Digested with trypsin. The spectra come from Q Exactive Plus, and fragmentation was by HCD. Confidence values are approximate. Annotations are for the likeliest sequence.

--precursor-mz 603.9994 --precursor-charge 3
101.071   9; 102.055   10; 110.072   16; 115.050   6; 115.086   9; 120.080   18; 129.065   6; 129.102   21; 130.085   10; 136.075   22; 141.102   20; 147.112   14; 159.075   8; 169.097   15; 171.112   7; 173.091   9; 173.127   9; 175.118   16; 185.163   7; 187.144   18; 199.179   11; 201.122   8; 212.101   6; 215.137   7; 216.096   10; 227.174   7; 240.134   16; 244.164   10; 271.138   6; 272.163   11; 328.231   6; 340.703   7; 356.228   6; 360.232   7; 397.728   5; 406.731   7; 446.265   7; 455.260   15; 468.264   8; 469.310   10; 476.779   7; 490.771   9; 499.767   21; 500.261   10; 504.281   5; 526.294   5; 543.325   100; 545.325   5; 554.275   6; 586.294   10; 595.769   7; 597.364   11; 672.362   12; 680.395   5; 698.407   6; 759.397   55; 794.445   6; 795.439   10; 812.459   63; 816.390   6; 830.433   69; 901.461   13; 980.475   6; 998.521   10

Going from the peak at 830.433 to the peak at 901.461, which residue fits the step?
The two peaks differ by 71.028; this matches alanine (A), residue mass 71.037.

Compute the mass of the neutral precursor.
1808.976 Da, found by subtracting 1.00728 from the m/z and multiplying the difference by 3.

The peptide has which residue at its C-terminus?
R (arginine).

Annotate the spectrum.
175.118,y1
446.265,y4
543.325,y5
272.163,y5++
672.362,y6
759.397,y7
830.433,y8
901.461,y9
998.521,y10
499.767,y10++
356.228,b2
469.310,b3
597.364,b5
698.407,b6
812.459,b7
406.731,b7++
455.260,b8++
490.771,b9++
526.294,b10++
680.395,b6-H2O
340.703,b6-H2O++
794.445,b7-H2O
795.439,b7-NH3
397.728,b7-H2O++
328.231,a2
101.071,int(GA-CO)
129.065,int(GA)
141.102,int(PA-CO)
159.075,int(AS)
169.097,int(PA)
171.112,int(IG)
173.091,int(AT)
187.144,int(TI-CO)
199.179,int(II-CO)
212.101,int(NP)
215.137,int(TI)
216.096,int(TN)
227.174,int(II)
240.134,int(PAA)
102.055,imm E

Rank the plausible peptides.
{"K(+114.04)IIGATNPAASEPGTIR": "99%"}

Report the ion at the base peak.
The peak at m/z 543.325 is assigned to y5, which represents the last 5 residues (PGTIR), charge 1+.